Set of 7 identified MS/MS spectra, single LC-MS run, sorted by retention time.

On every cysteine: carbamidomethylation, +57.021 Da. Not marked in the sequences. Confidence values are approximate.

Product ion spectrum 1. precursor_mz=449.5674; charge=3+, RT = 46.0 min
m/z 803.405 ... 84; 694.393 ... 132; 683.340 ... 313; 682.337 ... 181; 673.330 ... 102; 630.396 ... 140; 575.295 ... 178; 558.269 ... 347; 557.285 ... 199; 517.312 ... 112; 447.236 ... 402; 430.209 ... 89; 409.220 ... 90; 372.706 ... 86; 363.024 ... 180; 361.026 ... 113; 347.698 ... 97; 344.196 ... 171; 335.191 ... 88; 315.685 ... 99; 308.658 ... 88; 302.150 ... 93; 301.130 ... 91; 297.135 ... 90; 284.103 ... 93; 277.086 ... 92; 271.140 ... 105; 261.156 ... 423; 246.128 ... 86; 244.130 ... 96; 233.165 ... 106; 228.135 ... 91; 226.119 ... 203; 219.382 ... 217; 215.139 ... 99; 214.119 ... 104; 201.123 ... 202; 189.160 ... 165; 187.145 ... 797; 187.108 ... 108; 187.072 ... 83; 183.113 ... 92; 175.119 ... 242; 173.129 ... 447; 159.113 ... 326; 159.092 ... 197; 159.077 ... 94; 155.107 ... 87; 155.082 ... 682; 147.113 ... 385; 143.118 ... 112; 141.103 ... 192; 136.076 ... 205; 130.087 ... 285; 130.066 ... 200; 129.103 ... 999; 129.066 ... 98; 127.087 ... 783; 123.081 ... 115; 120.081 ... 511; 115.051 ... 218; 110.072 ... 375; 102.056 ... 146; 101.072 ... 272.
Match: GPFK[GG]EVQWNK
Reliability: confident, 99%
Elemental formula: C62H91N17O17 | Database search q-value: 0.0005 | Source protein: Mediator of RNA polymerase II transcription subunit 17 (MED17, Q9NVC6) | Residues: 620-629 | Organism: Homo sapiens
Peak annotations:
y1-H2O	129.103
a2	127.087
b2	155.082
imm(F)	120.081
y2	261.156
y3	447.236
y1	147.113
y4-NH3	558.269
y1-NH3	130.087
imm(Q)	101.072
y4-H2O	557.285
imm(W)	159.092
y4	575.295
imm(E)	102.056
b5	673.330
y2-NH3	244.130
b3	302.150
y3-NH3	430.209
y6	803.405

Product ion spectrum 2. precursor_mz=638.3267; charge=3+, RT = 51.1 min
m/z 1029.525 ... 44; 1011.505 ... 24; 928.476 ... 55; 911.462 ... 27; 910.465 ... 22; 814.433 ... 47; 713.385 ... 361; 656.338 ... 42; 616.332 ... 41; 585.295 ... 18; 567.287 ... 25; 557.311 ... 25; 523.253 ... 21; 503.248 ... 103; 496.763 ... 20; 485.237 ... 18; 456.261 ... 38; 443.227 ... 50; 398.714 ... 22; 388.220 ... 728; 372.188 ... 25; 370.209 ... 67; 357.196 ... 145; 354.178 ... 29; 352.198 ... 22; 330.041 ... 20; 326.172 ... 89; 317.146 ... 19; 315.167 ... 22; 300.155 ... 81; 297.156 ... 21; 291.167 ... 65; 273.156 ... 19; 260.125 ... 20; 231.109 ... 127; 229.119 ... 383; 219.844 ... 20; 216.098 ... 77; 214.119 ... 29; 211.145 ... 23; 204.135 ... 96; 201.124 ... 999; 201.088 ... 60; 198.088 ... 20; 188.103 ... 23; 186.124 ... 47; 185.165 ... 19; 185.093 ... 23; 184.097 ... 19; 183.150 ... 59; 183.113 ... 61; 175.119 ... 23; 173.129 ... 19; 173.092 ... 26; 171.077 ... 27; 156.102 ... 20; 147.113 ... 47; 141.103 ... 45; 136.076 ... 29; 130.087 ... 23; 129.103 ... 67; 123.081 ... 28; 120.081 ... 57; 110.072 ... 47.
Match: DLAEK[GG]NVTNTPIDPSGK
Reliability: confident, 99%
Elemental formula: C80H133N23O31 | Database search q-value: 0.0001 | Source protein: Signal-induced proliferation-associated 1-like protein 1 (SIPA1L1, O43166) | Residues: 815-831 | Organism: Homo sapiens
Peak annotations:
a2	201.124
y4	388.220
b2	229.119
y7	713.385
y7^2	357.196
y5	503.248
y2	204.135
internal PID	326.172
b3	300.155
internal TN	216.098
y4-H2O	370.209
y1-H2O	129.103
y3	291.167
internal AE	201.088
internal PI-CO	183.150
y9	928.476
internal AEK[GG]	443.227
y1	147.113
y8	814.433
y2-H2O	186.124
y10	1029.525
y6	616.332
internal K[GG]NV	456.261
internal EK[GG]-H2O	354.178
internal NV	214.119
internal AE-CO	173.092
internal EK[GG]	372.188
y10-H2O	1011.505
y1-NH3	130.087
internal TN-CO	188.103
internal PS	185.093
internal PI	211.145
internal NVT	315.167
y9-H2O	910.465
y8-H2O^2	398.714
internal NVT-H2O	297.156
internal TN-H2O	198.088
internal TNT	317.146
y3-H2O	273.156
y5-H2O	485.237

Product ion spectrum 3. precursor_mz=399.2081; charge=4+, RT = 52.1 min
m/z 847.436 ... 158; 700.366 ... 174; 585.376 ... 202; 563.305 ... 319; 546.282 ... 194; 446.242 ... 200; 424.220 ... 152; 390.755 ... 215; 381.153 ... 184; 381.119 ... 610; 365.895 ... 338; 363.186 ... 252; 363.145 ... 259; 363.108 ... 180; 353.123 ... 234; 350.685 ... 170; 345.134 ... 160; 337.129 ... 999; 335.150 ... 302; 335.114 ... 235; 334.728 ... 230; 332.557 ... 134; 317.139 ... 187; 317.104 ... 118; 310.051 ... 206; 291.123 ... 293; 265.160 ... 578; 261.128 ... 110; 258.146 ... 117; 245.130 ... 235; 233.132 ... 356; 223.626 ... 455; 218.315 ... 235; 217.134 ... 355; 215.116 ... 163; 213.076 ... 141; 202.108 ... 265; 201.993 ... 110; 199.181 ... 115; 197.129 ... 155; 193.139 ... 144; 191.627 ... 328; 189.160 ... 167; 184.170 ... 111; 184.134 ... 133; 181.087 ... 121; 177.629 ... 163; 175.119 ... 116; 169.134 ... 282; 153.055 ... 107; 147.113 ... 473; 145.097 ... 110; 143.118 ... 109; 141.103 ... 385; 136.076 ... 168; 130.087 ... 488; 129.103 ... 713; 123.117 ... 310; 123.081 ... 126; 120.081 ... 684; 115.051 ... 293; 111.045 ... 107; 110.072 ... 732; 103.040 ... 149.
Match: M[Oxidation]IK[GG]PFFHSLSEK
Reliability: confident, 99%
Elemental formula: C73H112N18O20S | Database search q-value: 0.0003 | Source protein: Thioredoxin (TXN, P10599) | Residues: 37-48 | Organism: Homo sapiens
Peak annotations:
imm(H)	110.072
y1-H2O	129.103
imm(F)	120.081
y1-NH3	130.087
y1	147.113
a2	233.132
y5	563.305
y3	363.186
y9^2	546.282
y6	700.366
y6^2	350.685
y7	847.436
b2-CH4SO	197.129
y7^2	424.220
y2-H2O	258.146
b2	261.128

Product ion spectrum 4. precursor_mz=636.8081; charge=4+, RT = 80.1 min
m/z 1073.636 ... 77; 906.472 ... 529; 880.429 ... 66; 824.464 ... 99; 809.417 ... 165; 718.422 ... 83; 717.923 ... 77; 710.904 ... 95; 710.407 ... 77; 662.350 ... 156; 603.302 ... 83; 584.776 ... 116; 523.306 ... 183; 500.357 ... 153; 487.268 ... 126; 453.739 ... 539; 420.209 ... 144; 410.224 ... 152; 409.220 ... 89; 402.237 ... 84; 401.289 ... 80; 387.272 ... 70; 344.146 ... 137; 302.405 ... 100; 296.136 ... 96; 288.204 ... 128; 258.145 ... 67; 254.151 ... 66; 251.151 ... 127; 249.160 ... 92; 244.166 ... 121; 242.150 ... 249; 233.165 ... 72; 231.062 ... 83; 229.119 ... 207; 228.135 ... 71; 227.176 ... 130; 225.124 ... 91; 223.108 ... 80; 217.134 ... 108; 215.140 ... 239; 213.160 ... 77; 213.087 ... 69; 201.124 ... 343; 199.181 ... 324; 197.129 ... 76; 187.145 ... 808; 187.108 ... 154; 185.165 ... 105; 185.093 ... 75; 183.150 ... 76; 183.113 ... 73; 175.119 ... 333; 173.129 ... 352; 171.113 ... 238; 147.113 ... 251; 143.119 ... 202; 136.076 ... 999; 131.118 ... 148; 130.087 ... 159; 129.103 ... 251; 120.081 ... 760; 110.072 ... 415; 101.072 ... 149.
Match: LGADFHGTFSYLDDVPFK[GG]TGDK
Reliability: probable, 90%
Elemental formula: C116H166N28O37 | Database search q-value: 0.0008 | Source protein: Ubiquitin-associated protein 1 (UBAP1, Q9NZ09) | Residues: 6-27 | Organism: Homo sapiens
Peak annotations:
imm(Y)	136.076
imm(F)	120.081
y7^2	453.739
y7	906.472
imm(H)	110.072
internal LD-CO	201.124
y1	147.113
y1-H2O	129.103
b3	242.150
b2	171.113
internal LD	229.119
a2	143.119
y6	809.417
y1-NH3	130.087
y5	662.350
y4	420.209
internal LDD	344.146
internal PFK[GG]	487.268
internal HGT	296.136
internal DD	231.062
internal VP	197.129

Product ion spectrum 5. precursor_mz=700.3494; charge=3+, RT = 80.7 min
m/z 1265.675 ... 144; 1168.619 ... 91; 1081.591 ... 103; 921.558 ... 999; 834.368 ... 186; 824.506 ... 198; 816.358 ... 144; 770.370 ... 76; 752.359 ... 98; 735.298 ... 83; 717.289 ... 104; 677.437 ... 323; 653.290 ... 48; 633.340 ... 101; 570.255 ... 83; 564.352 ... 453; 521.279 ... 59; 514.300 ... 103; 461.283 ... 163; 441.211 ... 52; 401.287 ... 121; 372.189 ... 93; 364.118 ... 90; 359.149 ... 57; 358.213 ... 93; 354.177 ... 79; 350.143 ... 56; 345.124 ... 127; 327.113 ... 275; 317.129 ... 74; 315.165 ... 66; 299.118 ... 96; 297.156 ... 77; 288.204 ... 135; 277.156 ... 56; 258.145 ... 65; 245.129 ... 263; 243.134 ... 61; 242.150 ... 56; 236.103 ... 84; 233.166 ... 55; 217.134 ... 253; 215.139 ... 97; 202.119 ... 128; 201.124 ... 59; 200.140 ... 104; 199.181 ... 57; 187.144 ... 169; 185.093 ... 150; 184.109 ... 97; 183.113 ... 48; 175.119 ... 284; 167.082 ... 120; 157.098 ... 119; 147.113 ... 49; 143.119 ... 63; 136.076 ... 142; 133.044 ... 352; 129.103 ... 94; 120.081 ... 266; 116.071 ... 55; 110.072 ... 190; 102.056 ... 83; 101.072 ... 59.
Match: EK[GG]SEM[Oxidation]VPSCPFIYIIR
Reliability: confident, 99%
Elemental formula: C93H147N23O28S2 | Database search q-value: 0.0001 | Source protein: Nuclear pore complex protein Nup85 (NUP85, Q9BW27) | Residues: 43-58 | Organism: Homo sapiens
Peak annotations:
y7	921.558
y4	564.352
imm(C(cam))	133.044
y5	677.437
y1	175.119
internal PSC-H2O	327.113
imm(F)	120.081
internal PF	245.129
internal PF-CO	217.134
y6	824.506
b6	834.368
y7^2	461.283
internal PS	185.093
b6-H2O	816.358
y10	1265.675
imm(Y)	136.076
y2	288.204
internal PSC	345.124
y3	401.287
internal PS-H2O	167.082
internal PS-CO	157.098
b5-H2O	717.289
y8	1081.591
y10^2	633.340
internal PFI	358.213
b2	372.189
y9	1168.619
internal SEM[Oxidation]	364.118
b5	735.298
b4-H2O	570.255
a1	102.056
b2-H2O	354.177
b6-CH4SO	770.370
internal PFIY	521.279
b5-H2O^2	359.149
internal IY	277.156
b3-H2O	441.211

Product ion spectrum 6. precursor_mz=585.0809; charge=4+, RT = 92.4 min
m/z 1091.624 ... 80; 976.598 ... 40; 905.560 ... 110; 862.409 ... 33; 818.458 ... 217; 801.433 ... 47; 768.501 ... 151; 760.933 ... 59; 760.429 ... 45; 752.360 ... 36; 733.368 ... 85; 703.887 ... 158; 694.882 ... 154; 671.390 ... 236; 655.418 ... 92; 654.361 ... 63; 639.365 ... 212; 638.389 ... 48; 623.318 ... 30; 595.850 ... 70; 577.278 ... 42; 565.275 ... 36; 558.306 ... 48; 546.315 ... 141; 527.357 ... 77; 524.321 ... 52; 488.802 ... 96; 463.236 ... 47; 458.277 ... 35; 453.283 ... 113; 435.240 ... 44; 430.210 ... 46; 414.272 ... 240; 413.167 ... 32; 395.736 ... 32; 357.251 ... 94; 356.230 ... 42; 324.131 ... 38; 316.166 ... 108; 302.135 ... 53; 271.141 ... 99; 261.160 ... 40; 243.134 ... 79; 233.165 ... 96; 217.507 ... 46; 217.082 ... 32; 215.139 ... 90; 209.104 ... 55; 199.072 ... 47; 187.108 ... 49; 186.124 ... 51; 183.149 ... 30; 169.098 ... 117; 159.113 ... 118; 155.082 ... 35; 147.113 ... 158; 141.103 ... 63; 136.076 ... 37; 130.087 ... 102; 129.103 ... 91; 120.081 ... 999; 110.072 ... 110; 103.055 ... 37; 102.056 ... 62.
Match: LK[GG]PAFFLESVDAHLQIGPLK
Reliability: confident, 99%
Elemental formula: C110H173N27O29 | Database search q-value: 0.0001 | Source protein: E3 ubiquitin-protein ligase TRIM47 (TRIM47, Q96LD4) | Residues: 609-628 | Organism: Homo sapiens
Peak annotations:
imm(F)	120.081
y4	414.272
b5	671.390
b6	818.458
y12^2	639.365
y1	147.113
y13^2	703.887
y13-H2O^2	694.882
y7	768.501
y10^2	546.315
internal SV-CO	159.113
internal PA	169.098
b3	453.283
imm(H)	110.072
y8	905.560
internal PAF	316.166
y1-NH3	130.087
internal FL-CO	233.165
y9^2	488.802
y3	357.251
y6	655.418
y1-H2O	129.103
internal LE-CO	215.139
y10	1091.624
internal LE	243.134
y5	527.357
y11^2	595.850
internal PA-CO	141.103
b5-NH3	654.361
imm(E)	102.056
y14^2 M+1	760.933
internal AH	209.104
internal SVD	302.135
b4	524.321
internal SV	187.108
y6-NH3	638.389
internal K[GG]PAF	558.306
b6-NH3	801.433
internal ES-H2O	199.072
internal PAFF	463.236
y14^2	760.429
b2	356.230
y9	976.598
internal FL	261.160
internal DAH	324.131
internal GP	155.082
internal ES	217.082

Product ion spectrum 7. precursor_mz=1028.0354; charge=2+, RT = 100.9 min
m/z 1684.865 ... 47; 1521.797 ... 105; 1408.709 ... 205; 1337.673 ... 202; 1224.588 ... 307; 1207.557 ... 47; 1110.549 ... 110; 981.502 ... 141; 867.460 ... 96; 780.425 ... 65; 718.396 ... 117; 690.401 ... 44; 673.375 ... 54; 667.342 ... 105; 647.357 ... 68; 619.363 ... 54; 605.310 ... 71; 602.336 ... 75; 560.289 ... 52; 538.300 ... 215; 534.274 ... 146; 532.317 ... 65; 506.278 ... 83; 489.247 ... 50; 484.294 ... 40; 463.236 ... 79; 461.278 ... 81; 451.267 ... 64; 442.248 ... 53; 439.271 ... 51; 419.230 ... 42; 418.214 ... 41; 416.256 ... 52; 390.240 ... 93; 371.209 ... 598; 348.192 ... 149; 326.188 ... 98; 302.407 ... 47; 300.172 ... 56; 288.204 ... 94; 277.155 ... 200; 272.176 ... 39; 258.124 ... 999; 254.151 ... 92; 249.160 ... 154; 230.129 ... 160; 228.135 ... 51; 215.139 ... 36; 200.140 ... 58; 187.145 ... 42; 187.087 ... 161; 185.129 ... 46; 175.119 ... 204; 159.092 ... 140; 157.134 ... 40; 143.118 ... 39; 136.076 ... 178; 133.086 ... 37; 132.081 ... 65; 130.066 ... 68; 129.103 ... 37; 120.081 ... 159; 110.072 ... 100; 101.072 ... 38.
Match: AWLYLALNENSLESYLR
Reliability: confident, 99%
Elemental formula: C95H143N23O28 | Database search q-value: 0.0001 | Source protein: Pleckstrin homology domain-containing family M member 2 (PLEKHM2, Q8IWE5) | Residues: 95-111 | Organism: Homo sapiens
Peak annotations:
b2	258.124
b3	371.209
y10	1224.588
y4	538.300
y12	1408.709
y1	175.119
y11	1337.673
internal LY	277.155
imm(Y)	136.076
a2	230.129
internal LY-CO	249.160
internal YLA	348.192
b4	534.274
y8	981.502
imm(W)	159.092
b6	718.396
y9	1110.549
y5	667.342
y13	1521.797
y7	867.460
y2	288.204
internal LYL	390.240
a4	506.278
internal LYLA	461.278
internal WLY	463.236
b5	647.357
y6	780.425
y3	451.267
internal LN-CO	200.140
internal WL	300.172
a5	619.363
internal LN	228.135
y10-NH3	1207.557
y14	1684.865
internal LA	185.129
a6	690.401
internal LA-CO	157.134
internal WL-CO	272.176

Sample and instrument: Sample from Homo sapiens. Lysis in SDC buffer, reduction/alkylation, trypsin/LysC digestion; basic reversed-phase fractionation into 96 fractions concatenated into pools; K-ε-GG antibody diGly enrichment; nanoLC (50 cm C18) on Q Exactive HF-X, DDA Top12 HCD for library. Recorded for this sample: strain: U2OS; material: cells; treatment: MG132 (proteasome inhibitor); dose: 10 µM; time: 4 h; medium: DMEM with 10% fetal bovine serum; extract: diGly (K-ε-GG) antibody enrichment; fraction: pool P2. The digest was prepared with trypsin. Fragment ions were generated by HCD.